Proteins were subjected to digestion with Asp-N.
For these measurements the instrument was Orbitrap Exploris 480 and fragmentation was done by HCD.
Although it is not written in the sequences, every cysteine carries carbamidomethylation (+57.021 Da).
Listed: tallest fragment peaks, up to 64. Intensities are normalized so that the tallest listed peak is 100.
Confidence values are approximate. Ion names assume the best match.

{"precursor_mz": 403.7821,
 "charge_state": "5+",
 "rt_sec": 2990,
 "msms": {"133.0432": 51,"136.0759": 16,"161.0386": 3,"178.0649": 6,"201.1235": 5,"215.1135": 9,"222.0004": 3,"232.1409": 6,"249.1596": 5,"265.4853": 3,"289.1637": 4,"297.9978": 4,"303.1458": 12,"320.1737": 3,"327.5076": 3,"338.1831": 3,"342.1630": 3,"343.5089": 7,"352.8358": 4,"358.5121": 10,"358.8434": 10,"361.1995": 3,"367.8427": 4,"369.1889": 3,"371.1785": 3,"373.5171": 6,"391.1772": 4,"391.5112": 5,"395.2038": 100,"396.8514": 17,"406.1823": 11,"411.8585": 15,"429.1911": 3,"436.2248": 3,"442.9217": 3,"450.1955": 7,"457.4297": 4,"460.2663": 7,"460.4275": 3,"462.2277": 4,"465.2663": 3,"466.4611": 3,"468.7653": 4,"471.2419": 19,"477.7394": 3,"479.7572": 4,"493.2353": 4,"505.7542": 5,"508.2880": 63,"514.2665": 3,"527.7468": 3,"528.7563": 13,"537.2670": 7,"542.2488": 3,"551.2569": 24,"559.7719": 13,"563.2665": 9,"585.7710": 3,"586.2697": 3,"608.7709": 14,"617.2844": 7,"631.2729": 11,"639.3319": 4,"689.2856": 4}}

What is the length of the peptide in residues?
Length: 16 residues.

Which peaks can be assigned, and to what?
232.1409: y2; 395.2038: y3; 508.2880: y4; 639.3319: y5; 369.1889: b3; 563.2665: b5; 493.2353: b8²⁺; 528.7563: b9²⁺; 352.8358: b9³⁺; 608.7709: b10²⁺; 406.1823: b10³⁺; 215.1135: y2-NH3; 320.1737: YR internal; 133.0432: Imm-C(cam); 136.0759: Imm-Y

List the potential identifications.
DPRHGKYMACCMLYRG
Confidence in the match: 0.99

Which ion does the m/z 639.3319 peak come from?
m/z 639.3319 is labelled y5, which refers to the last 5 residues (MLYRG), charge 1+.